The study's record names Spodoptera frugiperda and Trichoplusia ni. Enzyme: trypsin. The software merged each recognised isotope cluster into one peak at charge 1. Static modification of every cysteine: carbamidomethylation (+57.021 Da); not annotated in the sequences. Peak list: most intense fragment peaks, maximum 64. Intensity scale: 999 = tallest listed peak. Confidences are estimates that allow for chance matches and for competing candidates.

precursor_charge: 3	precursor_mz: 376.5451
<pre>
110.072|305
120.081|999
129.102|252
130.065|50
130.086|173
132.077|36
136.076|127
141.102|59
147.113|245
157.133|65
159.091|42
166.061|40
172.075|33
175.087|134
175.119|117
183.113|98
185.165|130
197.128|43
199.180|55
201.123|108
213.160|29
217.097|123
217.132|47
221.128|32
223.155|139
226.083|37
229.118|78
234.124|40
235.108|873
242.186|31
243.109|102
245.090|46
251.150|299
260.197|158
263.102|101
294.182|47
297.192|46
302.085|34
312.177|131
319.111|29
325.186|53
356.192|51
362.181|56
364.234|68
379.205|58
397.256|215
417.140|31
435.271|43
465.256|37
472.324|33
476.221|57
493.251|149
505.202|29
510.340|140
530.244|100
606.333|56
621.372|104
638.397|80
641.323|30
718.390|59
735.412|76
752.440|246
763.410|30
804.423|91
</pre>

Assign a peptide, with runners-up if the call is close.
IDFNQLHIK (very strong, 99%)

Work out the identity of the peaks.
147.113 (y1), 260.197 (y2), 397.256 (y3), 510.340 (y4), 638.397 (y5), 752.440 (y6), 229.118 (b2), 129.102 (y1-H2O), 130.086 (y1-NH3), 242.186 (y2-H2O), 621.372 (y5-NH3), 735.412 (y6-NH3), 201.123 (a2), 356.192 (internal-NQL), 364.234 (internal-LHI), 379.205 (internal-QLH), 493.251 (internal-NQLH), 505.202 (internal-DFNQ), 110.072 (imm(H)), 120.081 (imm(F))

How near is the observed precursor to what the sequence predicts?
The mass error is 0.0 ppm, as the calculated m/z is 376.5451.

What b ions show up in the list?
b2.

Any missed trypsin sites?
No.

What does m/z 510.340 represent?
The ion observed at m/z 510.340 is y4. It represents the last 4 residues (LHIK), charge 1+.